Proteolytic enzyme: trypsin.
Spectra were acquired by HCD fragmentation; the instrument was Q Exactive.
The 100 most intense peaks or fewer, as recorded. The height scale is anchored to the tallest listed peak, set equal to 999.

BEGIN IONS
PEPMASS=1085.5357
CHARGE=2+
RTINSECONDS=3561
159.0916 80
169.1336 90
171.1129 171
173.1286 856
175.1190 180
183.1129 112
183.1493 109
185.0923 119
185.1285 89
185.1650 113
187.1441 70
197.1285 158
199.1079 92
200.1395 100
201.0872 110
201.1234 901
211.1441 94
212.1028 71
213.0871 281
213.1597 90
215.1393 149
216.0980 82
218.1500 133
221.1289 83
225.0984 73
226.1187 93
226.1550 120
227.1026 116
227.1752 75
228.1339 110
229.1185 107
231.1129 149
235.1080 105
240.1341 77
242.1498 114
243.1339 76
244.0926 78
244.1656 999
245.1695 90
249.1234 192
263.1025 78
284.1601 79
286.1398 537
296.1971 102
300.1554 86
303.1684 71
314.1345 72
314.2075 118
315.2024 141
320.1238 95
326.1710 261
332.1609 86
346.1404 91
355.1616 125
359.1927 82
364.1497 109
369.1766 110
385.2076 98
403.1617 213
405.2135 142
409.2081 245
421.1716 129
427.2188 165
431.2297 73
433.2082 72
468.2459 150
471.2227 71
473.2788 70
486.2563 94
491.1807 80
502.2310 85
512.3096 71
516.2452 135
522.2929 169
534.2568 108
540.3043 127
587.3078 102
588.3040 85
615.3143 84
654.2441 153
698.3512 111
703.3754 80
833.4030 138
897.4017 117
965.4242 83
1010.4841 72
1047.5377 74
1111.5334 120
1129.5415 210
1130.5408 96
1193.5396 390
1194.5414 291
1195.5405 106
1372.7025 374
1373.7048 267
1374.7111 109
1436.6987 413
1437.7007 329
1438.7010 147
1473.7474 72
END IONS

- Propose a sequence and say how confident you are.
  TVLGDFTPDLTIYM(ox)DIDPK
Assignment confidence: secure, 99%

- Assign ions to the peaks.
  244.1656 is y2; 359.1927 is y3; 587.3078 is y5; 897.4017 is y7; 1010.4841 is y8; 1111.5334 is y9; 1436.6987 is y12; 201.1234 is b2; 314.2075 is b3; 486.2563 is b5; 226.1550 is y2-18; 833.4030 is y7-64; 1047.5377 is y9-64; 1372.7025 is y12-64; 1473.7474 is y13-64; 183.1129 is b2-18; 296.1971 is b3-18; 468.2459 is b5-18; 615.3143 is b6-18; 173.1286 is a2; 286.1398 is LGD internal; 314.1345 is TPD internal; 320.1238 is GDF internal; 326.1710 is PDL internal; 346.1404 is DFT-18 internal; 364.1497 is DFT internal; 385.2076 is VLGD internal; 421.1716 is GDFT internal; 427.2188 is TPDL internal; 433.2082 is LGDF internal; 491.1807 is M(ox)DID internal; 540.3043 is PDLTI internal; 245.1695 is y2 M+1; 1373.7048 is y12-64 M+1; 1374.7111 is y12-64 M+2; 1437.7007 is y12 M+1; 1438.7010 is y12 M+2